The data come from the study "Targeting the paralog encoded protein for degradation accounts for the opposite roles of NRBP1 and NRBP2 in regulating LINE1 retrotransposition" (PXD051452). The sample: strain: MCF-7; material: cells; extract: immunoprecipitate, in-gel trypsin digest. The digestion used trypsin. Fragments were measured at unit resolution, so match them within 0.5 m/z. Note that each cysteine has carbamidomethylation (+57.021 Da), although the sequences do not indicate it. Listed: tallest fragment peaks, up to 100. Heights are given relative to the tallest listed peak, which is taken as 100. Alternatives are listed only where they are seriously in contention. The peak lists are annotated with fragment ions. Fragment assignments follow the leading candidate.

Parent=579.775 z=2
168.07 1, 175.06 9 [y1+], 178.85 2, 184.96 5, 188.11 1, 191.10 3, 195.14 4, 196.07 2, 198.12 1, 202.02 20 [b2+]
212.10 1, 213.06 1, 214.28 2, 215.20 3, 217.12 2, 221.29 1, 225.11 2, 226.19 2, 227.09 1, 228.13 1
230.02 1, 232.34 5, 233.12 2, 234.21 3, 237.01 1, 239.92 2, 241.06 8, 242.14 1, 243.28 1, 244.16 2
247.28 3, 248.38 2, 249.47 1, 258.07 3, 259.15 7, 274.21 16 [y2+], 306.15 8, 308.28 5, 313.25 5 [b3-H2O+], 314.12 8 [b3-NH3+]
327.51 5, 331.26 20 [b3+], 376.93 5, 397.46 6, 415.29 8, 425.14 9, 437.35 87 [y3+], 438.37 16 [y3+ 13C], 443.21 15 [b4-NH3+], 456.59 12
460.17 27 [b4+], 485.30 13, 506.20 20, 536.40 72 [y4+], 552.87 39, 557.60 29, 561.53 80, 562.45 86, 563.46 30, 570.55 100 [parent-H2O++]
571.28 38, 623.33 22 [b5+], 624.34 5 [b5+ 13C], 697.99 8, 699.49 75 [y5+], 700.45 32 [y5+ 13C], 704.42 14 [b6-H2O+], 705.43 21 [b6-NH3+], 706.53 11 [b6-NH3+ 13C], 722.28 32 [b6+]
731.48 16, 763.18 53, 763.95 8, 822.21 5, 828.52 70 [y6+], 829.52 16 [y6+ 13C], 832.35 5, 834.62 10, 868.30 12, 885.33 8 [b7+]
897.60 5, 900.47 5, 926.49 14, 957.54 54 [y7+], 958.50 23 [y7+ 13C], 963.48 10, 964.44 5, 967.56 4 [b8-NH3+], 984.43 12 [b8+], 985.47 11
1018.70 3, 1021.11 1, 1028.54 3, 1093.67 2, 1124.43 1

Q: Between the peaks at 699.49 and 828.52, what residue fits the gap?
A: It works out to 129.03, which fits glutamate (E) (residue mass 129.04).

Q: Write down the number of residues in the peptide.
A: Number of residues: 9.

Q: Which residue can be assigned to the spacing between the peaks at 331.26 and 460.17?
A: Spacing 128.91 -> glutamate (E), residue mass 129.04.

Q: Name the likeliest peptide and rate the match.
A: SNEEYVYVR
Probability correct: 99%
Alternatives: nothing close